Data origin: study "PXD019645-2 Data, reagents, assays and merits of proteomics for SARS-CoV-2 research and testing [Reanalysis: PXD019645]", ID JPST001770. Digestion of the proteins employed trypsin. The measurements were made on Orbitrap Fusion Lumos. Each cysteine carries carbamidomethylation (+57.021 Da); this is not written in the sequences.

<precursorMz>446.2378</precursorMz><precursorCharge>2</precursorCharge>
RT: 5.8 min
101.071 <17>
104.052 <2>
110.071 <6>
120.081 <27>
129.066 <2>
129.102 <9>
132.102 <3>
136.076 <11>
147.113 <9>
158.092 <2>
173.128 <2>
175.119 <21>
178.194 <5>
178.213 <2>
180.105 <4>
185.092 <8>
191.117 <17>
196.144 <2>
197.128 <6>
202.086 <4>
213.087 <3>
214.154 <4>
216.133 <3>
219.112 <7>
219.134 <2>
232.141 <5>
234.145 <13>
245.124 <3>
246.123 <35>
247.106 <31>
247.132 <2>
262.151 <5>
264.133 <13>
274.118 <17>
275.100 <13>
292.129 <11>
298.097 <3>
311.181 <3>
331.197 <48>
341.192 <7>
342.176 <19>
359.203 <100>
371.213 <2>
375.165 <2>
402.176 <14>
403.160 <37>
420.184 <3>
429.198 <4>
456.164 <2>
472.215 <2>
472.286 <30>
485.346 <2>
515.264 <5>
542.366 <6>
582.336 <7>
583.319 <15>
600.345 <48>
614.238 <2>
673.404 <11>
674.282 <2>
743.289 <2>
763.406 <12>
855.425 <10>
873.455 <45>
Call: QYQIPSR
Estimated probability: 99%
Modified residues: none
Monoisotopic mass: 890.4610 Da
Matched intensity: 54%
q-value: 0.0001
Stretches of unproven order: none
Assigned peaks: 101.07 = a1, 136.08 = immonium Y, 158.09 = y1-NH3, 175.12 = y1, 185.09 = internal PS, 245.12 = y2-NH3, 262.15 = y2, 264.13 = a2, 274.12 = b2-H2O, 275.10 = b2-NH3, 292.13 = b2, 341.19 = y3-H2O, 342.18 = y3-NH3, 359.20 = y3, 402.18 = b3-H2O, 403.16 = b3-NH3, 420.18 = b3, 472.29 = y4, 515.26 = b4-H2O, 582.34 = y5-H2O, 583.32 = y5-NH3, 600.35 = y5, 763.41 = y6